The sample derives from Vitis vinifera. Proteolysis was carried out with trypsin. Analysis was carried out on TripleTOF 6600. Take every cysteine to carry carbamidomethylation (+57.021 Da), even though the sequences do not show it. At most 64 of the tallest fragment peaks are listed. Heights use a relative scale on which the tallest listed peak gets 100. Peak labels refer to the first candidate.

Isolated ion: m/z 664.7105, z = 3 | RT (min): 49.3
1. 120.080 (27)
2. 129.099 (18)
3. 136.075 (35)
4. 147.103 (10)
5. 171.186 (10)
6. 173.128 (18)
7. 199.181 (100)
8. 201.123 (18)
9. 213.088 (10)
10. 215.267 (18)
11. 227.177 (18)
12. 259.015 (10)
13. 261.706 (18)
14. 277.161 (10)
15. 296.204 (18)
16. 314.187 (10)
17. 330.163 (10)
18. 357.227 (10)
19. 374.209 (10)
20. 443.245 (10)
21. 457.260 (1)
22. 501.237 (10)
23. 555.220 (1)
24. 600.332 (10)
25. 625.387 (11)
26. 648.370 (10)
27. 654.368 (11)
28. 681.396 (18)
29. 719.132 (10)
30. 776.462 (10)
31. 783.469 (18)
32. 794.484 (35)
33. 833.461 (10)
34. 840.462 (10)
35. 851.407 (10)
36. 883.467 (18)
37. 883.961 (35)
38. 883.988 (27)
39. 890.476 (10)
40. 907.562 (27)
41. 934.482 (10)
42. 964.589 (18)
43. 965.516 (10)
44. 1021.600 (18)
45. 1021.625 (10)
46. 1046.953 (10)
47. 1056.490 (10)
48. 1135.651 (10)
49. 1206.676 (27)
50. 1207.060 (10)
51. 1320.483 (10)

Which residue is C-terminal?
Lysine, written K.

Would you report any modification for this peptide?
No modification to report.

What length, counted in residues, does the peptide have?
Peptide length = 19 residues.

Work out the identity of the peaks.
681.396 = y6+, 794.484 = y7+, 907.562 = y8+, 964.589 = y9+, 1021.625 = y10+, 1135.651 = y11+, 1206.676 = y12+, 654.368 = y13++, 883.467 = y17++, 227.177 = b2+, 129.099 = y1-H2O+, 199.181 = a2+, 330.163 = internal SIE, 443.245 = internal ISIE, 883.961 = y17++ 13C

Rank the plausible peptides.
LISIEETANGGLLGHLQVK
Est. probability: 0.99

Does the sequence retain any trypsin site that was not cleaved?
Missed cleavages: none.